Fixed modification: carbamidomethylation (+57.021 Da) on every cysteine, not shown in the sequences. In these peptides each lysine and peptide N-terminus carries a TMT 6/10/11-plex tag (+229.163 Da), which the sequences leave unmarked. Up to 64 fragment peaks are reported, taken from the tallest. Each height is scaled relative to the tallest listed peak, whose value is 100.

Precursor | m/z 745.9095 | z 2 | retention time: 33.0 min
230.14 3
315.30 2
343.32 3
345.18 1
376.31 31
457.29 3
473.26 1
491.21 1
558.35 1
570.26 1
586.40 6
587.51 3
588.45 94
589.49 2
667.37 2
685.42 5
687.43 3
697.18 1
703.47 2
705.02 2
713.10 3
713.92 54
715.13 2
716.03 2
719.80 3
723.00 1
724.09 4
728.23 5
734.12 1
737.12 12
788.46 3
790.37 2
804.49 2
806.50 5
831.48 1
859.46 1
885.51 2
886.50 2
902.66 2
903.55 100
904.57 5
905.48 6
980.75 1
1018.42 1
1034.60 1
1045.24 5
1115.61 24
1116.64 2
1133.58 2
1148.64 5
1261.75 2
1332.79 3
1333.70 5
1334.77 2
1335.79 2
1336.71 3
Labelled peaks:
ion	m/z
b1+	343.32
y1+	376.31
b2+	457.29
b3+	586.40
b3+ iso1	587.51
y3+	588.45
y3+ iso1	589.49
y4-H2O+	685.42
b4+	687.43
y4+	703.47
precursor-H2O++	737.12
b5+	788.46
b6-H2O+	885.51
b6+	903.55
b6+ iso1	904.57
y6+	905.48
b8+	1115.61
b8+ iso1	1116.64
y8+	1148.64
Possible identities:
* LNETTDPDK, high
Elemental formula: C58[13C]8H109N13[15N]2O23 | Precursor mass error: +1.0 ppm | Share of listed intensity explained: 71% | Bond coverage: 7 of 8 | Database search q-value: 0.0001 | Organism: Homo sapiens | Precursor neutral mass: 1489.804 Da

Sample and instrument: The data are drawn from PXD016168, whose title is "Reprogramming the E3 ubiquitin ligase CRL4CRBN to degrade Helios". Species: Homo sapiens. Recorded for this sample: run type: fraction series; strain: Jurkat; material: cells; health: T-cell acute lymphoblastic leukemia cell line; time: 4 hours; tmt channels: vehicle (DMSO) x3, ALV1 1 µM, ALV2 1 µM; fraction: 8. The proteins were cleaved with trypsin. Fragmentation by CID; spectra measured on Orbitrap Fusion Lumos. Fragment m/z values are accurate only to about 0.5.